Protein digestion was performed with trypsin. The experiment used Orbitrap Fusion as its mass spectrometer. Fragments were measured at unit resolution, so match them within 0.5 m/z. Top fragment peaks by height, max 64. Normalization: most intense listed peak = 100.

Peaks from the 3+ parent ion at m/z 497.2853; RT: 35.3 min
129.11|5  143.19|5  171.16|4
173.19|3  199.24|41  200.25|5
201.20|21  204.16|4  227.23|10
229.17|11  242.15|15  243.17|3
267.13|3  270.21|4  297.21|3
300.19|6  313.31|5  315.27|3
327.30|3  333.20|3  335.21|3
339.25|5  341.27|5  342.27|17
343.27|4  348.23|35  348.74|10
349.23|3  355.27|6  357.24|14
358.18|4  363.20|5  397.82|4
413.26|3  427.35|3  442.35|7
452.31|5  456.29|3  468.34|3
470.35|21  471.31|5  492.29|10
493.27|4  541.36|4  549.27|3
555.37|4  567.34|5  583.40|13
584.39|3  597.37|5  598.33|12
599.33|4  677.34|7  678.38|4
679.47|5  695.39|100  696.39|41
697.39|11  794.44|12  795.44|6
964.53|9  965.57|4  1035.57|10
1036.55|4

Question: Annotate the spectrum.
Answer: {"y2 +GK": 204.16, "y3 +E": 333.20, "y4 +H": 470.35, "y5 +A": 541.36, "y6 +G": 598.33, "y7 +P": 695.39, "y7²⁺": 348.23, "y8 +V": 794.44, "y8²⁺": 397.82, "y10 +GL": 964.53, "y11 +A": 1035.57, "b2 +LI": 227.23, "b3 +D": 342.27, "b6 +IAG": 583.40, "y1-H2O": 129.11, "y3-H2O": 315.27, "y4-H2O": 452.31, "y7-H2O": 677.34, "a2": 199.24, "a4": 427.35, "a6": 555.37, "y4+i": 471.31, "b6+i": 584.39, "y6+i": 599.33, "y7+i": 696.39, "y10+i": 965.57, "y11+i": 1036.55}

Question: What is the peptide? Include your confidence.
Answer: {"LIDIAGLVPGAHEGK": "99%"}

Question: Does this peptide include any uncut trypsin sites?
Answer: None were missed.